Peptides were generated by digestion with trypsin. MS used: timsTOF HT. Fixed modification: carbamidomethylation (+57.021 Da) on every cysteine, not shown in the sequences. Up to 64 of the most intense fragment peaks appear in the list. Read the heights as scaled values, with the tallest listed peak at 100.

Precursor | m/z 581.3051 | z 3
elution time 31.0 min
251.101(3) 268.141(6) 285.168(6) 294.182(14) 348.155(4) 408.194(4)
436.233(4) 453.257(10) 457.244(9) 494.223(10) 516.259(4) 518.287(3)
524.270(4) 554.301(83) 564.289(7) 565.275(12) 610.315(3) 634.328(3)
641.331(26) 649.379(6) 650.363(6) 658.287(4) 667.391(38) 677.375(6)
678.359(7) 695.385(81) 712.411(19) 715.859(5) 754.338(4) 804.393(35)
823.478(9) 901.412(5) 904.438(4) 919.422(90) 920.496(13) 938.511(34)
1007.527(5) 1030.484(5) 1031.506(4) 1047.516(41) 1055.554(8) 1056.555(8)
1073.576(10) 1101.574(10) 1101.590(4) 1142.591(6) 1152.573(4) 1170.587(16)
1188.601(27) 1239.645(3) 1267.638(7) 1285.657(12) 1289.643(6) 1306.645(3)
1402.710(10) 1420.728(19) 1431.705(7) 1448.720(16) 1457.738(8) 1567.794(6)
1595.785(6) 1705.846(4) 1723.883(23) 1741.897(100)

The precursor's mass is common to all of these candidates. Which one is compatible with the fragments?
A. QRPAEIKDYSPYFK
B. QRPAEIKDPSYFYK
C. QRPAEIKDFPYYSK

Answer: A
Ion matches (b and y): 19 for A, 15 for B and 12 for C.

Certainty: 99%
Annotated peaks: 251.101 YS internal, 268.141 b(2)-NH3, 285.168 b(2), 294.182 y(2), 348.155 YSP internal, 408.194 PYF internal, 436.233 b(4)-NH3, 453.257 b(4), 457.244 y(3), 494.223 KDYS internal, 554.301 y(4), 564.289 b(5)-H2O, 565.275 b(5)-NH3, 634.328 b(11)-H2O++, 641.331 y(5), 667.391 a(6), 677.375 b(6)-H2O, 678.359 b(6)-NH3, 695.385 b(6), 715.859 b(12)-H2O++, 804.393 y(6), 823.478 b(7), 901.412 y(7)-H2O, 919.422 y(7), 920.496 b(8)-H2O, 938.511 b(8), 1030.484 y(8)-NH3, 1047.516 y(8), 1073.576 a(9), 1101.574 b(9), 1142.591 y(9)-H2O, 1170.587 b(10)-H2O, 1188.601 b(10), 1267.638 b(11)-H2O, 1285.657 b(11), 1289.643 y(10), 1420.728 a(12), 1431.705 b(12)-NH3, 1448.720 b(12), 1457.738 y(12), 1567.794 a(13), 1595.785 b(13), 1741.897 p